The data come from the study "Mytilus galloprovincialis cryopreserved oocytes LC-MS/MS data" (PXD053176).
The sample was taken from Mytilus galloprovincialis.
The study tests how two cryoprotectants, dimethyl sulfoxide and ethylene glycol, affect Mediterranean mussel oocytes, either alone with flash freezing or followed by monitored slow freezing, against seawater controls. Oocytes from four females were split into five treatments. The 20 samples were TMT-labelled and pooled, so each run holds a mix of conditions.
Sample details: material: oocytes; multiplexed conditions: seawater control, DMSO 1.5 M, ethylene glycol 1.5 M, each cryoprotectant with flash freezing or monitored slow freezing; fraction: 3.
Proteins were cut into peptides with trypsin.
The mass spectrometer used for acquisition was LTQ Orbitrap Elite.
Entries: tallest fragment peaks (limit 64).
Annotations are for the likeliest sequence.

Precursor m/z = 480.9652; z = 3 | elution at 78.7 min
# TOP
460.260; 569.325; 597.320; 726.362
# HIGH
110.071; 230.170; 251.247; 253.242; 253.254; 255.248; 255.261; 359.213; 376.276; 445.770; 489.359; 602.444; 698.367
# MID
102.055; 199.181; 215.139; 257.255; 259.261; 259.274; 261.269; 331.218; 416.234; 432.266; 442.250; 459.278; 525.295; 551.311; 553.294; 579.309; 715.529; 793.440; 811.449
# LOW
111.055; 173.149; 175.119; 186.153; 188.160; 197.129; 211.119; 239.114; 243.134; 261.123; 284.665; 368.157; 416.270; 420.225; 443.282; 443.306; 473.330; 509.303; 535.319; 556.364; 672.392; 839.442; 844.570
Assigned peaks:
376.28 y1 +K(tmt)
489.36 y2 +I
602.44 y3 +I
715.53 y4 +I
844.57 y5 +E
359.21 b1 +(tmt)-E
460.26 b2 +T
597.32 b3 +H
726.36 b4 +E
839.44 b5 +I
420.23 b5++
442.25 b2-H2O
579.31 b3-H2O
331.22 a1
432.27 a2
569.33 a3
698.37 a4
811.45 a5
211.12 int TH-CO
215.14 int EI-CO
239.11 int TH
243.13 int EI
368.16 int THE
102.06 imm E
110.07 imm H
230.17 whole tag
Best match: (tmt)-ETHEIIIK(tmt), secure, 99%
Mods: a TMT 6/10/11-plex tag on the N-terminus and a TMT 6/10/11-plex tag on K8 | Elemental formula: C60[13C]8H115N13[15N]2O18 | Calculated mass: 1439.8754 Da | Precursor mass error: -1.1 ppm | Cleavages seen: 7 of 7 | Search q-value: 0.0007 | Measured neutral mass: 1439.874 Da | Order not shown by the fragments: none